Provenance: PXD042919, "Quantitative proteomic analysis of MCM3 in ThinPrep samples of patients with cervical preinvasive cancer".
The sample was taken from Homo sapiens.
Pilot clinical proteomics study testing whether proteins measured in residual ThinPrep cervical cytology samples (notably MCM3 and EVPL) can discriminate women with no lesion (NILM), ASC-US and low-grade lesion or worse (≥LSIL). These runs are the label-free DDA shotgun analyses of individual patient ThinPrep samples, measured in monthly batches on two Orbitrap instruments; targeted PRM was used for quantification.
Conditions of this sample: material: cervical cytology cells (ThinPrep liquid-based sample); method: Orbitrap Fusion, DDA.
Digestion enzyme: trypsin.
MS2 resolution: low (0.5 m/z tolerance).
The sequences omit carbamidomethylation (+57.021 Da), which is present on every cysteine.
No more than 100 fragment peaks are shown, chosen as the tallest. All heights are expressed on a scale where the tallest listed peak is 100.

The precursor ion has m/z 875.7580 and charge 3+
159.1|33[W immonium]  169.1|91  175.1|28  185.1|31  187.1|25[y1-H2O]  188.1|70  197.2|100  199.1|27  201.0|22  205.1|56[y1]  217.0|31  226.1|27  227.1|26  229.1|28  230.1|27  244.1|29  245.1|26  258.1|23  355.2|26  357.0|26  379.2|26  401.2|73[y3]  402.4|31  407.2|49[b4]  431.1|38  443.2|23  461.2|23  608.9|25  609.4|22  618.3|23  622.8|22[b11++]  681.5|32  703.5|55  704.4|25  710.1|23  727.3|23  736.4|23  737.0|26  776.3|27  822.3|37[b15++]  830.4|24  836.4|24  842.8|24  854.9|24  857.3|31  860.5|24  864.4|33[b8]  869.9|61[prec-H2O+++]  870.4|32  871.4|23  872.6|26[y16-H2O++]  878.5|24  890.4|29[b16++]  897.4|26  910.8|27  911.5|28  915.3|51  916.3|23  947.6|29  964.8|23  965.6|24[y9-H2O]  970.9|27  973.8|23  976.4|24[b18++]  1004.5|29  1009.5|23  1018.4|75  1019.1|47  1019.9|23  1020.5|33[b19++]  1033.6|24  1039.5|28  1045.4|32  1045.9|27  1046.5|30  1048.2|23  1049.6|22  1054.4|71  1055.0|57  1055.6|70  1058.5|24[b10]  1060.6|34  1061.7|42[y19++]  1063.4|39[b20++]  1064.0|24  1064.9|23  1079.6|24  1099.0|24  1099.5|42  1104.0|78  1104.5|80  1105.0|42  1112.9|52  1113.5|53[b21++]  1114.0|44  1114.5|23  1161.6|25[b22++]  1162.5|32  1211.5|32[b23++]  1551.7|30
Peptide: LGVHPLSCHGWVLGEHGDSSVPVW
Conf.: very strong
Could also be: none
Modified residues: only the fixed ones
Chemical formula: C119H173N33O33S
Calculated mass: 2624.2594 Da
Precursor error: -2.8 ppm
Explained intensity: 21%
Bond coverage: 13 of 23
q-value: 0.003
Protein match: L-lactate dehydrogenase A chain (LDHA, P00338)
Species: Homo sapiens
Observed mass: 2624.252 Da
Specificity: one end was not made by the enzyme